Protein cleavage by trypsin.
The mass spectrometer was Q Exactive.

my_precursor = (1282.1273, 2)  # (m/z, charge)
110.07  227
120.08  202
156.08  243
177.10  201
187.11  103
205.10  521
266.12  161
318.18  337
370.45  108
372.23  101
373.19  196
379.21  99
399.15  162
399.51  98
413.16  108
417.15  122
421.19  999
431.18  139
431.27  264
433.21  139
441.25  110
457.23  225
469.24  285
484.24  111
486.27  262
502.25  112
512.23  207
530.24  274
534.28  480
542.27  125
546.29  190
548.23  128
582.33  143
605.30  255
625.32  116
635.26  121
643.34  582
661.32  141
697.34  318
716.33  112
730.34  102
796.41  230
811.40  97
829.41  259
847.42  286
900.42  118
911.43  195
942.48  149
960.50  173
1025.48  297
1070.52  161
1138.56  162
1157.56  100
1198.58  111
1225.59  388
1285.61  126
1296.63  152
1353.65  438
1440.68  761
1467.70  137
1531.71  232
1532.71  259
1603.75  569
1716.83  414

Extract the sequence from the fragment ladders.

Charge 2+ and m/z 1282.1273 put the neutral mass of the precursor at 2562.240 Da.

y ladder as read from the C-terminus, with water plus a proton (19.018) as the base:
y1 156.08: +137.06 = H
y3 421.19: +265.11 = tentatively H + Q, order unknown
y4 534.28: +113.09 = L/I
y5 697.34: +163.06 = Y
y6 796.41: +99.07 = V
y7 911.43: +115.02 = D
y8 1025.48: +114.05 = N
y9 1138.56: +113.08 = L/I
y10 1225.59: +87.03 = S
y11 1296.63: +71.04 = A
y12 1353.65: +57.02 = G
y13 1440.68: +87.03 = S
y14 1603.75: +163.07 = Y
y15 1716.83: +113.08 = L/I
Final y -> MH+: 846.42 = an unread stretch

b ions, from the N-terminus, starting at a proton (1.007):
b2 205.10: +204.09 = tentatively F + G, order unknown
b3 318.18: +113.08 = L/I
b4 431.27: +113.09 = L/I
b5 546.29: +115.02 = D
b6 661.32: +115.03 = D
b8 847.42: +186.10 = tentatively S + V, order unknown
b9 960.50: +113.08 = L/I

Sequence with mass gaps: (204.09 Da)LLDD(186.10 Da)LYSGASLNDVYL(265.11 Da)H. Read L as L or I.

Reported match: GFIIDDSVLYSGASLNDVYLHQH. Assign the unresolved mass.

Gap 204.09 -> GF (204.090)
Gap 186.10 -> SV (186.100)
Gap 265.11 -> HQ (265.117)
Peptide mass: 2562.239 Da (calculated).

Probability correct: 99%
Ion assignments:
H immonium	110.07
F immonium	120.08
y1	156.08
a2	177.10
int SV	187.11
b2	205.10
y2-H2O	266.12
b3	318.18
int LHQ	379.21
y3	421.19
int IDDS	431.18
b4	431.27
int IIDD	457.23
y4	534.28
int YLHQ	542.27
b5	546.29
b6	661.32
y5	697.34
b7-H2O	730.34
y6	796.41
b8-H2O	829.41
b8	847.42
y7	911.43
b9-H2O	942.48
b9	960.50
y8	1025.48
y9	1138.56
y10	1225.59
y11	1296.63
y12	1353.65
y13	1440.68
y14	1603.75
y15	1716.83